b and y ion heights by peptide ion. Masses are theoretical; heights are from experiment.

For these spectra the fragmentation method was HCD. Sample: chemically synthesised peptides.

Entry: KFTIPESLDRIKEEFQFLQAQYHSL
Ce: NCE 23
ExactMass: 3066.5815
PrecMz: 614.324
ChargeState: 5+
peak_mz: [981.520, 917.491, 846.410, 843.957, 807.765, 784.086, 741.400, 718.352, 716.398, 714.914, 703.705, 654.683, 650.867, 647.315, 611.996, 594.325, 519.256, 490.302, 480.251, 423.709, 359.680, 356.193, 324.161, 276.171, 219.134, 132.102]
h: [2, 3, 22, 2, 10, 22, 53, 54, 1, 2, 100, 36, 10, 24, 5, 2, 22, 6, 2, 7, 11, 5, 5, 1, 2, 9]
ann: ["b16^2", "b15^2", "y7", "b14^2", "b20^3", "b19^3", "b18^3", "y6", "b6", "b12^2", "b17^3", "b16^3", "b11^2", "y5", "b15^3", "b10^2", "y4", "b4", "y8^2", "y7^2", "y6^2", "y3", "y5^2", "b2", "y2", "y1"]

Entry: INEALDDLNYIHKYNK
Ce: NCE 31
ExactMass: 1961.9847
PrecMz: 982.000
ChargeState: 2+
peak_mz: [1735.865, 1535.785, 1422.701, 1307.674, 1192.647, 1161.542, 1079.563, 965.520, 925.458, 868.436, 803.915, 802.457, 771.352, 689.373, 656.325, 552.314, 428.214, 424.219, 357.177, 261.156, 228.134, 147.113]
h: [18, 35, 76, 47, 35, 12, 35, 29, 24, 12, 12, 35, 12, 100, 24, 65, 59, 53, 82, 35, 71, 18]
ann: ["y14", "y12", "y11", "y10", "y9", "b10", "y8", "y7", "y15^2", "y14^2", "y13^2", "y6", "b7", "y5", "b6", "y4", "b4", "y3", "b3", "y2", "b2", "y1"]

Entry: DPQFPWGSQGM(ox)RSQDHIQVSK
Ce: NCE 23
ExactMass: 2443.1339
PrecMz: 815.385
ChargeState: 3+
peak_mz: [1116.534, 1106.005, 1052.505, 978.971, 930.445, 837.405, 771.346, 711.415, 488.214, 341.146]
h: [2, 2, 22, 100, 4, 6, 2, 4, 37, 16]
ann: ["y19^2", "b19^2", "y18^2", "y17^2", "y16^2", "y15^2", "b6", "y6", "b4", "b3"]

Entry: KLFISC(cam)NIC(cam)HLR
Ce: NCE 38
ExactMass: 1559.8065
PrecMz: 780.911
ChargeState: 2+
peak_mz: [1432.719, 1319.635, 1172.566, 1059.482, 972.450, 863.444, 812.420, 698.377, 585.293, 425.262, 389.255, 288.203, 242.186, 175.119]
h: [16, 48, 37, 100, 24, 5, 19, 8, 22, 9, 8, 9, 6, 34]
ann: ["y11", "y10", "y9", "y8", "y7", "b7", "y6", "y5", "y4", "y3", "b3", "y2", "b2", "y1"]

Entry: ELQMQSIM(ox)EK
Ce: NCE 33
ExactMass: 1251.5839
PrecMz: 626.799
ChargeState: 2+
peak_mz: [1010.465, 882.406, 751.365, 623.307, 536.275, 423.191, 371.193, 276.155, 243.134, 147.113]
h: [27, 100, 69, 100, 22, 83, 44, 23, 15, 45]
ann: ["y8", "y7", "y6", "y5", "y4", "y3", "b3", "y2", "b2", "y1"]

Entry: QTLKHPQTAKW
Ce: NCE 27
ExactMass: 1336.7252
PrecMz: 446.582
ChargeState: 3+
peak_mz: [867.447, 730.388, 633.336, 608.352, 605.341, 567.325, 554.817, 505.277, 498.275, 434.227, 404.229, 365.698, 353.206, 343.198, 333.192, 230.114, 205.097]
h: [3, 11, 6, 3, 10, 17, 15, 12, 7, 7, 3, 100, 1, 1, 4, 4, 25]
ann: ["y7", "y6", "y5", "b5", "y10^2", "b10^2", "y9^2", "y4", "y8^2", "y7^2", "y3", "y6^2", "b6^2", "b3", "y2", "b2", "y1"]

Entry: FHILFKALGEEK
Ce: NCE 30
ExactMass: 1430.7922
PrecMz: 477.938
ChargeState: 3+
peak_mz: [1034.588, 921.504, 857.503, 786.466, 774.436, 658.371, 646.341, 642.869, 578.829, 575.304, 574.340, 517.798, 511.303, 485.797, 462.219, 461.256, 429.255, 405.198, 398.219, 393.737, 387.721, 323.674, 288.155, 285.135, 276.155, 147.113]
h: [5, 13, 3, 3, 16, 18, 62, 18, 6, 44, 46, 20, 27, 3, 56, 15, 43, 1, 47, 3, 10, 2, 4, 100, 23, 23]
ann: ["y9", "y8", "b7", "b6", "y7", "b5", "y6", "y11^2", "b10^2", "y5", "y10^2", "y9^2", "b4", "b8^2", "y4", "y8^2", "b7^2", "y3", "b3", "b6^2", "y7^2", "y6^2", "y5^2", "b2", "y2", "y1"]

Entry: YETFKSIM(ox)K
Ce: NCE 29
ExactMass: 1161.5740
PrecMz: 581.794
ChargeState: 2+
peak_mz: [1016.476, 999.518, 870.475, 869.440, 769.428, 756.356, 669.324, 622.359, 500.263, 494.264, 435.741, 407.232, 394.161, 385.217, 311.683, 294.148, 293.113, 147.113]
h: [8, 19, 100, 9, 33, 5, 5, 31, 26, 32, 60, 7, 21, 4, 2, 19, 93, 24]
ann: ["b8", "y8", "y7", "b7", "y6", "b6", "b5", "y5", "y8^2", "y4", "y7^2", "y3", "b3", "y6^2", "y5^2", "y2", "b2", "y1"]

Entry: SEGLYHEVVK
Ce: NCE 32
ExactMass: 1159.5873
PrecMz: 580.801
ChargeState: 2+
peak_mz: [1073.563, 1014.489, 944.520, 915.421, 887.499, 816.352, 774.414, 687.310, 611.351, 550.251, 537.285, 474.292, 472.764, 444.253, 408.680, 387.711, 387.187, 345.250, 306.179, 274.103, 246.181, 217.082, 147.113]
h: [2, 19, 98, 35, 11, 25, 88, 8, 54, 2, 16, 25, 80, 7, 3, 18, 14, 12, 3, 100, 28, 83, 69]
ann: ["y9", "b9", "y8", "b8", "y7", "b7", "y6", "b6", "y5", "b5", "y9^2", "y4", "y8^2", "y7^2", "b7^2", "y6^2", "b4", "y3", "y5^2", "b3", "y2", "b2", "y1"]

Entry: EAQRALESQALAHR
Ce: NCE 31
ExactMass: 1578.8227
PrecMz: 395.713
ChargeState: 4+
peak_mz: [911.469, 885.442, 798.410, 782.427, 695.395, 669.368, 567.336, 556.284, 496.299, 485.247, 456.238, 391.717, 383.215, 348.201, 312.178, 284.172, 248.653, 201.087, 192.111, 175.119, 156.593]
h: [2, 1, 1, 12, 12, 4, 81, 3, 67, 1, 5, 14, 100, 1, 30, 7, 6, 1, 4, 36, 4]
ann: ["y8", "b8", "b7", "y7", "y6", "b6", "y5", "b5", "y4", "b4", "y8^2", "y7^2", "y3", "y6^2", "y2", "y5^2", "y4^2", "b2", "y3^2", "y1", "y2^2"]

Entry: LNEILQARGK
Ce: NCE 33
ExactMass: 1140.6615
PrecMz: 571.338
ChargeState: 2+
peak_mz: [559.331, 514.796, 470.261, 457.775, 431.272, 393.253, 360.235, 357.177, 228.134, 204.134, 147.113]
h: [79, 10, 7, 5, 29, 5, 11, 82, 100, 12, 49]
ann: ["y5", "y9^2", "b4", "y8^2", "y4", "y7^2", "y3", "b3", "b2", "y2", "y1"]

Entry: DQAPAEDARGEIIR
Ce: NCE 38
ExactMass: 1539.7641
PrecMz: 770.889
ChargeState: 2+
peak_mz: [1366.660, 1253.576, 1226.649, 1140.492, 1129.596, 1011.449, 954.428, 929.516, 814.489, 713.376, 683.833, 649.347, 613.828, 587.351, 530.330, 483.220, 465.262, 407.748, 401.287, 315.130, 288.203, 244.093, 175.119]
h: [6, 7, 8, 9, 1, 1, 2, 2, 9, 76, 1, 18, 33, 19, 2, 2, 14, 100, 16, 12, 6, 78, 58]
ann: ["b13", "b12", "y11", "b11", "y10", "b10", "b9", "y8", "y7", "y13^2", "b13^2", "y12^2", "y11^2", "y5", "y4", "b5", "y8^2", "y7^2", "y3", "b3", "y2", "b2", "y1"]